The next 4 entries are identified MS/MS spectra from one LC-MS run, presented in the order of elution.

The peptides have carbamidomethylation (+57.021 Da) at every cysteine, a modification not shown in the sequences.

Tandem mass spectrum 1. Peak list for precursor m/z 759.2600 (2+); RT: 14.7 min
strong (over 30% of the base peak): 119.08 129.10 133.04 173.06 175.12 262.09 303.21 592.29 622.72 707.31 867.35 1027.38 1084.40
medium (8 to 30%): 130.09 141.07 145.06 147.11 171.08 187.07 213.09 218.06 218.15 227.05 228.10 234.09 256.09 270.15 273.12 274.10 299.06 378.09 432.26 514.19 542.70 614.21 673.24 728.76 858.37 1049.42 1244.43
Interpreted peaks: 133.04: imm C(cam); 145.06: a(1); 173.06: b(1); 175.12: y(1); 218.06: internal CG; 234.09: internal TC-CO; 256.09: b(2)-H2O; 262.09: internal TC; 274.10: b(2); 303.21: y(2); 378.09: internal CGC; 432.26: y(3); 514.19: y(7)^2+; 542.70: y(8)^2+; 592.29: y(4); 622.72: y(9)^2+; 673.24: y(10)^2+; 707.31: y(5); 867.35: y(6); 1027.38: y(7); 1084.40: y(8); 1244.43: y(9)
Proposed peptide: (carb)-ETCGCCDCEKR (prob. 90%)
Share of listed intensity explained: 68%
Species: Homo sapiens

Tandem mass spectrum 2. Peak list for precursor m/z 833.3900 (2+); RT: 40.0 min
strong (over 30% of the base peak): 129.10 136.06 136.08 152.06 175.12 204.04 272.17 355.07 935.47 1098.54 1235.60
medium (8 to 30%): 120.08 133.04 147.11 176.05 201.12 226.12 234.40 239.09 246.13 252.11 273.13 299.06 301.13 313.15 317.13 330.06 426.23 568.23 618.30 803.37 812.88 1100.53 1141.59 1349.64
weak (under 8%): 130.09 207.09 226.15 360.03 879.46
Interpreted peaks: 133.04: imm C(cam); 136.08: imm Y; 175.12: y(1); 176.05: a(1); 204.04: b(1); 252.11: internal NH; 272.17: y(2); 317.13: b(2); 568.23: b(4); 618.30: y(10)^2+; 935.47: y(8); 1098.54: y(9); 1235.60: y(10); 1349.64: y(11)
Proposed peptide: (carb)-CINHYGGYLCLPR (prob. 90%)
Share of listed intensity explained: 52%
Species: Homo sapiens

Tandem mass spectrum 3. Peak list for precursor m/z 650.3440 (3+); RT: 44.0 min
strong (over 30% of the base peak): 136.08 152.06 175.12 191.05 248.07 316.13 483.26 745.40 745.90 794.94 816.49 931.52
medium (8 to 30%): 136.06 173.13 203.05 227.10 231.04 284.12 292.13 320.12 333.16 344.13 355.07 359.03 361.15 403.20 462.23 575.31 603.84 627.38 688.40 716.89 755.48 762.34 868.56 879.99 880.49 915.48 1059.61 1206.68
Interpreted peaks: 175.12: y(1); 191.05: b(1); 227.10: internal PE; 248.07: b(2); 284.12: internal GPE; 333.16: a(3); 361.15: b(3); 462.23: y(4); 575.31: y(5); 603.84: y(10)^2+; 688.40: y(6); 716.89: y(12)^2+; 745.40: y(13)^2+; 745.90: y(13)^2+ 13C; 794.94: y(14)^2+; 816.49: y(7); 879.99: y(16)^2+; 880.49: y(16)^2+ 13C; 931.52: y(8); 1059.61: y(9); 1206.68: y(10)
Proposed peptide: (carb)-M(ox)GIVGPEFKDKLLSAER (prob. 99%)
Share of listed intensity explained: 57%
Species: Homo sapiens

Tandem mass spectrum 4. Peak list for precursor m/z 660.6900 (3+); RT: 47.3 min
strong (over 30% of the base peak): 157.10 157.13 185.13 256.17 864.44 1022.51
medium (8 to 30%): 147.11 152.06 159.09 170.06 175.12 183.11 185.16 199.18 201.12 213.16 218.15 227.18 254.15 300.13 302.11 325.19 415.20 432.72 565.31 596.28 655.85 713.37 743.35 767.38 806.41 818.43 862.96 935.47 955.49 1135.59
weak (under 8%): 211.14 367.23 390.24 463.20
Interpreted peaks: 147.11: y(1); 157.10: b(1); 159.09: imm W; 201.12: y(2)-NH3; 218.15: y(2); 256.17: b(2); 390.24: y(4); 415.20: internal LWD; 655.85: y(12)^2+; 713.37: y(13)^2+; 806.41: y(14)^2+; 818.43: y(8); 862.96: y(15)^2+; 955.49: y(9)
Proposed peptide: (carb)-LVLWDINKHGLEETAAK (prob. 99%)
Share of listed intensity explained: 32%
Species: Homo sapiens

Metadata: The sample is from Homo sapiens. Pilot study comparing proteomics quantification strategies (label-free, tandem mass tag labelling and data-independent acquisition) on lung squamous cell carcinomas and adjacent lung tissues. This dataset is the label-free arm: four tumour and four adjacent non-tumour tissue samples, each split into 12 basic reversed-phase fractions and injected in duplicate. Recorded for this sample: material: lung tissue; clinical group: lung squamous cell carcinoma tumor; method: label-free LC-MS/MS, Q Exactive, basic reversed-phase fractionation; fraction: bRPLC fraction 05. The peptides come from proteins digested with trypsin. Tandem mass spectra were obtained by HCD.